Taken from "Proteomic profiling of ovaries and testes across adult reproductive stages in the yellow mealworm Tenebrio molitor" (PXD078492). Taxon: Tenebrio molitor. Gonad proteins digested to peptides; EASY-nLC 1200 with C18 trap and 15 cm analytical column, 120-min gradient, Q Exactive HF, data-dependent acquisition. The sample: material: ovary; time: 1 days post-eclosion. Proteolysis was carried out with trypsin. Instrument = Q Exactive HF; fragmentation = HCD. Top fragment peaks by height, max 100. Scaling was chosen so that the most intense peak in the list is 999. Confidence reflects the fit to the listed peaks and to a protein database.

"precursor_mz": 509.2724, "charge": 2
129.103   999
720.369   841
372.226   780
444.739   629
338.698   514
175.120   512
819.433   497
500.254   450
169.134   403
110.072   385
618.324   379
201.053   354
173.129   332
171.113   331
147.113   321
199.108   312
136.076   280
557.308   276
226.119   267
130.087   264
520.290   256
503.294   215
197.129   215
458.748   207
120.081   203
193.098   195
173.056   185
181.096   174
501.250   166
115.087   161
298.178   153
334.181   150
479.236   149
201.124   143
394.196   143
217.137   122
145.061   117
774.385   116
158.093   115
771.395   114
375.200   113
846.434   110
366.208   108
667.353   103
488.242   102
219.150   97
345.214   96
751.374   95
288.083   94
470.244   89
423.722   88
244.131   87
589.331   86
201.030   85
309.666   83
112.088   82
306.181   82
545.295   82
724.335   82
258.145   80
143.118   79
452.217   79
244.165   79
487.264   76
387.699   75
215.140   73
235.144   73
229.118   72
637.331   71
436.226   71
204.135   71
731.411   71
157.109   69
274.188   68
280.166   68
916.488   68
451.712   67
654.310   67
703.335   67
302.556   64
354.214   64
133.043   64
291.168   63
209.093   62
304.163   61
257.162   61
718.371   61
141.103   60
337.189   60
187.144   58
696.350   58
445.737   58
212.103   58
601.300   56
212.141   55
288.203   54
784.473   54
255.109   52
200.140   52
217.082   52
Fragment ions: 147.11 -> y1+ +K, 372.23 -> y3+ +PQ, 557.31 -> y5+ +GQ, 720.37 -> y6+ +Y, 819.43 -> y7+ +V, 916.49 -> y8+ +P, 458.75 -> y8++, 199.11 -> b2+ +TP, 298.18 -> b3+ +V, 129.10 -> y1-H2O+, 130.09 -> y1-NH3+, 257.16 -> y2-H2O+, 258.15 -> y2-NH3+, 354.21 -> y3-H2O+, 703.34 -> y6-NH3+, 181.10 -> b2-H2O+, 280.17 -> b3-H2O+, 500.25 -> b5-H2O+, 171.11 -> a2+, 136.08 -> Y immonium
Proposed peptide: TPVYGQPQK 99%
Mods: none
Molecular formula: C46H72N12O14
Monoisotopic mass: 1016.5291 Da
Cleavages seen: 6 of 8
Measured neutral mass: 1016.530 Da
Order not shown by the fragments: G5-Q6, P7-Q8